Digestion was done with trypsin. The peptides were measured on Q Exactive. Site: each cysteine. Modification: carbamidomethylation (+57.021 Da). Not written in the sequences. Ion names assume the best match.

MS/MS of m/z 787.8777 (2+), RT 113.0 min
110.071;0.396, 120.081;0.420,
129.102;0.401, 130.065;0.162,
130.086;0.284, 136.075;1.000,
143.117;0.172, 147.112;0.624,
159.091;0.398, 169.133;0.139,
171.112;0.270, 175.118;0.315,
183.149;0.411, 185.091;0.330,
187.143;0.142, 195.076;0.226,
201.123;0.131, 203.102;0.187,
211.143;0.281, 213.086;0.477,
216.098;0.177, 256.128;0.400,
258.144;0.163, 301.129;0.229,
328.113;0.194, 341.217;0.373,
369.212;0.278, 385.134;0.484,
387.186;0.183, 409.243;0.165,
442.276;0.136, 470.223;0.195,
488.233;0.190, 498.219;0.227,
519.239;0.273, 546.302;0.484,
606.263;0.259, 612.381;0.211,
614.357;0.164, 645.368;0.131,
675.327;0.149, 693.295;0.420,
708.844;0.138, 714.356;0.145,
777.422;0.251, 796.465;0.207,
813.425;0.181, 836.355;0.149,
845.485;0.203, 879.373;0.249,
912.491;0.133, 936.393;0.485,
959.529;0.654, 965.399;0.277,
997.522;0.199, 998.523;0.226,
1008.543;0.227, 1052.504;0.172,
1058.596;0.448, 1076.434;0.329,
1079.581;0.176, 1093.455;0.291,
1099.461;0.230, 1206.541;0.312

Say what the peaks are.
y1 (147.112) | y4 (519.239) | y6 (836.355) | y7 (965.399) | y8 (1093.455) | y9 (1206.541) | y11 2+ (708.844) | b3 (256.128) | b4 (369.212) | y1-H2O (129.102) | y1-NH3 (130.086) | y2-H2O (258.144) | y3-NH3 (387.186) | y8-NH3 (1076.434) | a4 (341.217) | imm(W) (159.091)

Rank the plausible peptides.
TGPLIQEMWDQEK
Confidence in the match: very strong, 99%
Runners-up: -
Likely also present: ETDGLVNSLVHYVK, charge 2, m/z 787.41; its peaks: y3 (409.243) | y4 (546.302) | y5 (645.368) | y7 (845.485) | y8 (959.529) | y9 (1058.596)